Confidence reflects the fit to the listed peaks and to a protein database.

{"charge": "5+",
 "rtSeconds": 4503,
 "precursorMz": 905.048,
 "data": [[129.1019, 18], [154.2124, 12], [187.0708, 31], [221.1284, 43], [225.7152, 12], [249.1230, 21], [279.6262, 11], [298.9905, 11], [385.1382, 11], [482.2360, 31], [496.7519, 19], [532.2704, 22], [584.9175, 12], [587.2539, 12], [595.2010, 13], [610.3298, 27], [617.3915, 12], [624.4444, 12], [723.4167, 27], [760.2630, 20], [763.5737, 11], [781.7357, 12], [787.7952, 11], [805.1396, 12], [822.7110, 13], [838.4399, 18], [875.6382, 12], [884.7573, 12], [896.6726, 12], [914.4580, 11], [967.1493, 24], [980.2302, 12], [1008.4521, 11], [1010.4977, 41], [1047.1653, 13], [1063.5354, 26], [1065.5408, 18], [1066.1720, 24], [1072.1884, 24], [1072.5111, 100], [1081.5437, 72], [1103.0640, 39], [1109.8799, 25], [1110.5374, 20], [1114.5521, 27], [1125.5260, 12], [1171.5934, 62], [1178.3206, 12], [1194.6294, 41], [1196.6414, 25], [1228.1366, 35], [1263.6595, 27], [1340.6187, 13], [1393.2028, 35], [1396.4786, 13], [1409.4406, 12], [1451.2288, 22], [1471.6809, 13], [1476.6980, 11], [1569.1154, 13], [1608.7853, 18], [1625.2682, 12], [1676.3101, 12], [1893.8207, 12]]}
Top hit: TFVNHPQVSALLGEEDEEALHYLTRVEVTEFEDIKSGYR (0.90)
PTMs: none
Calculated monoisotopic mass: 4520.2136 Da
Matched intensity: 50%
Protein: Protein SET (SET, Q01105)
Position in protein: 98-136
What each peak is:
  482.24 y4
  610.33 y5
  723.42 y6
  838.44 y7
  1114.55 y9
  914.46 y15²⁺
  1103.06 y18²⁺
  1171.59 y19²⁺
  1228.14 y20²⁺
  1263.66 y21²⁺
  967.15 y24³⁺
  1072.19 y27³⁺
  1109.88 y28³⁺
  249.12 b2
  1010.50 b9
  1081.54 b10
  1194.63 b11
  496.75 b9-H2O²⁺
  1063.54 b10-H2O
  532.27 b10-H2O²⁺
  221.13 a2
  187.07 int(GE)

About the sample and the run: The biological material was derived from Homo sapiens. Ions fragmented via HCD.